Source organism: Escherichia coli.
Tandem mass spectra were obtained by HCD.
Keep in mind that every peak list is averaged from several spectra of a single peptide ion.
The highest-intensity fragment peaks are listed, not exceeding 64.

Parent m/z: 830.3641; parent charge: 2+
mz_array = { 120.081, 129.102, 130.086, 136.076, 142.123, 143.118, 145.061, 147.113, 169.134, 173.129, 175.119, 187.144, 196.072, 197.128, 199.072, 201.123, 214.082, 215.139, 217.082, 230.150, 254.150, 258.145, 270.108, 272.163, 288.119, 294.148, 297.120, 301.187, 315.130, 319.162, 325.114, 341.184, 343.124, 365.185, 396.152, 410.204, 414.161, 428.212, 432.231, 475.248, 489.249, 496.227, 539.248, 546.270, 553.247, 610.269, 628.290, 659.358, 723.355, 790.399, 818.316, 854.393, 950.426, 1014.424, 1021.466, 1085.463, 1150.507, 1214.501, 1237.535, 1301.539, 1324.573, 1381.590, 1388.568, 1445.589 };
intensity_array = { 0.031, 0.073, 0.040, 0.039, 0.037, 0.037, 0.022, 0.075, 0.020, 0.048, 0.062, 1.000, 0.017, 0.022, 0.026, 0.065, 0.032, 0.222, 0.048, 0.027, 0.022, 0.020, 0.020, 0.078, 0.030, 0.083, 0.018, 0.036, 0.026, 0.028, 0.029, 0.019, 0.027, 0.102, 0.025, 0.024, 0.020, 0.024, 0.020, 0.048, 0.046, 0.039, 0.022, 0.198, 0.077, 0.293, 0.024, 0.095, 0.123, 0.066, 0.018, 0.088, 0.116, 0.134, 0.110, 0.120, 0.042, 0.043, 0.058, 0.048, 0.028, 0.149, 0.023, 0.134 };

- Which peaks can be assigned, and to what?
  y1 +K at 147.11, y2 +M(+15.99) at 294.15, y3 +A at 365.19, y4 +M at 496.23, y5 +G at 553.25, y6 +G at 610.27, y7 +L at 723.36, y8 +M at 854.39, y9 +C(+57.02) at 1014.42, y10 +A at 1085.46, y11 +E at 1214.50, y12 +S at 1301.54, y13 +S at 1388.57, y14 +G at 1445.59, b2 +TI at 215.14, b3 +G at 272.16, y1-H2O at 129.10, y1-NH3 at 130.09, y2-CH4SO at 230.15, y3-CH4SO at 301.19, y4-CH4SO at 432.23, y5-CH4SO at 489.25, y6-CH4SO at 546.27, y7-CH4SO at 659.36, y8-CH4SO at 790.40, y9-CH4SO at 950.43, y10-CH4SO at 1021.47, y11-CH4SO at 1150.51, y12-CH4SO at 1237.54, y13-CH4SO at 1324.57, y14-CH4SO at 1381.59, b2-H2O at 197.13, b3-H2O at 254.15, b4-H2O at 341.18, b5-H2O at 428.21, b7-H2O at 628.29, a2 at 187.14, int GS at 145.06, int SE-H2O at 199.07, int SE at 217.08, int IGS at 258.15, int SEA-H2O at 270.11, int SEA at 288.12

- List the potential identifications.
  TIGSSEAC(+57.02)MLGGMAM(+15.99)K
Posterior probability: 0.99

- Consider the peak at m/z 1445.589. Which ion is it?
  Assignment for m/z 1445.589: y14, i.e. the last 14 residues (GSSEACMLGGMAMK), charge 1+.

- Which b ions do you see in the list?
  b2 and b3.